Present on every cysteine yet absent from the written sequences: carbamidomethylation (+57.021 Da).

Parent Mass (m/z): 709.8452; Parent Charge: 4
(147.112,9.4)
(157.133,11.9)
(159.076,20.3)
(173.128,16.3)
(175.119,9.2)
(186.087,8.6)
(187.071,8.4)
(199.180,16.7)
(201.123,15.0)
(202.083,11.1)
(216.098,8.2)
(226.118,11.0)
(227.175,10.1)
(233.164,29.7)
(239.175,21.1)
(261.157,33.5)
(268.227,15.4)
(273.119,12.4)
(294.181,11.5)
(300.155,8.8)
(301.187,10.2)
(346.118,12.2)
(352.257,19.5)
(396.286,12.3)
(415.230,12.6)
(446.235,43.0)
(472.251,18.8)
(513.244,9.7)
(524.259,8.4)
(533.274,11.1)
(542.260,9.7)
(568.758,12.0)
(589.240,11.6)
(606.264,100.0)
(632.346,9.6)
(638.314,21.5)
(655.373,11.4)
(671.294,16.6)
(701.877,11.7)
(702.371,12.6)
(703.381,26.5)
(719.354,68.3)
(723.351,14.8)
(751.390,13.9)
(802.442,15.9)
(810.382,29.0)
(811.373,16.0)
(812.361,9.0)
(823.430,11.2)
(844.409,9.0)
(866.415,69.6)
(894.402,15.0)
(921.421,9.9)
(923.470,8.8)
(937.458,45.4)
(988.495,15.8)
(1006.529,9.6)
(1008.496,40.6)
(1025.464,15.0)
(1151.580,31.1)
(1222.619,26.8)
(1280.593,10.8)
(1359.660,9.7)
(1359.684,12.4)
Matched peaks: 147.112 y1 +K, 261.157 y2 +N, 446.235 y4 +GQ, 606.264 y5 +C, 719.354 y6 +L, 866.415 y7 +F, 1151.580 y10 +ATI, 1222.619 y11 +A, 1359.684 y12 +H, 159.076 b2 +SA, 273.119 b3 +N, 589.240 y5-NH3, 937.458 y17-NH3 2+, 542.260 b6-H2O, 671.294 b7-H2O, 173.128 internal-SL-CO, 186.087 internal-AN, 187.071 internal-EG, 201.123 internal-SL, 202.083 internal-NS, 300.155 internal-LEG, 346.118 internal-CGQ
Sequence: SANSSLEGTVTEMAVHAATIFLCGQNK
Probability correct: 90%
Modified residues: only the fixed ones
Theoretical neutral mass: 2835.3531 Da
Share of listed intensity explained: 49%
Bonds covered: 11 of 26
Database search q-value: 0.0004
Source protein: E3 ubiquitin-protein ligase RNF213 (Rnf213, A0A9J7H2D3)
Location: 4442-4468
Observed mass: 2835.352 Da
Order not shown by the fragments: S1-A2, S4-V15, A18-I20, G24-Q25

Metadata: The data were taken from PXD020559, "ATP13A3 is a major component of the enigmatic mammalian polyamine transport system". Source species: Cricetulus griseus. Digestion of the proteins employed trypsin. Mass spectrometer used: Q Exactive HF. Fragments with a clear isotope pattern were recalculated as singly charged ions.